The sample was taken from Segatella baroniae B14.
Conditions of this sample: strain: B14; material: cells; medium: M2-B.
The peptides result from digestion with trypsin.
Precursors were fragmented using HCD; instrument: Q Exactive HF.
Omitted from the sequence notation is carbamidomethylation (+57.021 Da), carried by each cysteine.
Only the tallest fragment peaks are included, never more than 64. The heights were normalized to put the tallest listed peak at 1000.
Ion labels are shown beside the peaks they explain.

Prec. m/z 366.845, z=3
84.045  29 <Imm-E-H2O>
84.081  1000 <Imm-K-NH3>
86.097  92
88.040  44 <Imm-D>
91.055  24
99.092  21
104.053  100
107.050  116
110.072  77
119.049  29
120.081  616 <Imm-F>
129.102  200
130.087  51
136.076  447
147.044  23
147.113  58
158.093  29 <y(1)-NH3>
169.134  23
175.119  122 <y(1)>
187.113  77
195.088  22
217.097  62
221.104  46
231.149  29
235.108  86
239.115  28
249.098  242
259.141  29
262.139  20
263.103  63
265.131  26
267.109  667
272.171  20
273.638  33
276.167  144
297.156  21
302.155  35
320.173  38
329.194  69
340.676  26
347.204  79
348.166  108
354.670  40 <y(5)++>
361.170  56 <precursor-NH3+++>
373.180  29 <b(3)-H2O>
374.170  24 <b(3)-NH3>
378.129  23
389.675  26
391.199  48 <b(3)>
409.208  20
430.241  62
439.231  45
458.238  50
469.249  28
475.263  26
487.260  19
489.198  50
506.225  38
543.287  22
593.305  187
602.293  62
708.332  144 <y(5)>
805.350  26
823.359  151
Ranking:
- KDFEEQFR | 40%
- KFDEEQFR | 20%
Two adjacent residues could be the other way round.
Measured neutral mass: 1097.513 Da